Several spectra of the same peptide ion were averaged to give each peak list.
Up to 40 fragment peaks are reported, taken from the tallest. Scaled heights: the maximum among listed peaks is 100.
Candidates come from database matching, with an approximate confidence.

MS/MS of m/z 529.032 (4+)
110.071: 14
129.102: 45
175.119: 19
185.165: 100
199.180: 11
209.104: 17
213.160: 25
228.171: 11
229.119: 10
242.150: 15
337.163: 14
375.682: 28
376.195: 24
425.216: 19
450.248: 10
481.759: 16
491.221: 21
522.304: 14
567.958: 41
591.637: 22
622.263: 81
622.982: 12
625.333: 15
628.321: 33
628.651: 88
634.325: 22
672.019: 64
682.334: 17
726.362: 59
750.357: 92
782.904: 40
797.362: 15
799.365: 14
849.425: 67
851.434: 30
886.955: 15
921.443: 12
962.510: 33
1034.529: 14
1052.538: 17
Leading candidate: VLQAHISDTSVIVKMDNSR
Posterior probability: 99%
PTMs: none
Bonds covered: 15 of 18
Protein: Keratin, type II cuticular Hb5 (KRT85, P78386)
Residues: 266-284
Species: Homo sapiens
Residues the ladder does not order: S7-D8, T9-S10, N17-S18
Labelled peaks: 175.119 (y1+) | 376.195 (y3+) | 491.221 (y4+) | 622.263 (y5+) | 750.357 (y6+) | 375.682 (y6++) | 849.425 (y7+) | 425.216 (y7++) | 962.510 (y8+) | 481.759 (y8++) | 625.333 (y11++) | 726.362 (y13++) | 782.904 (y14++) | 851.434 (y15++) | 567.958 (y15+++) | 886.955 (y16++) | 591.637 (y16+++) | 634.325 (y17+++) | 672.019 (y18+++) | 213.160 (b2+) | 1052.538 (b10+) | 1034.529 (b10-H2O+) | 185.165 (a2+) | 209.104 (internal AH) | 228.171 (internal VK) | 242.150 (internal LQ) | 337.163 (internal QAH) | 450.248 (internal LQAH) | 110.071 (imm. H)

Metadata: The sample was obtained from Homo sapiens. Fragmentation: HCD.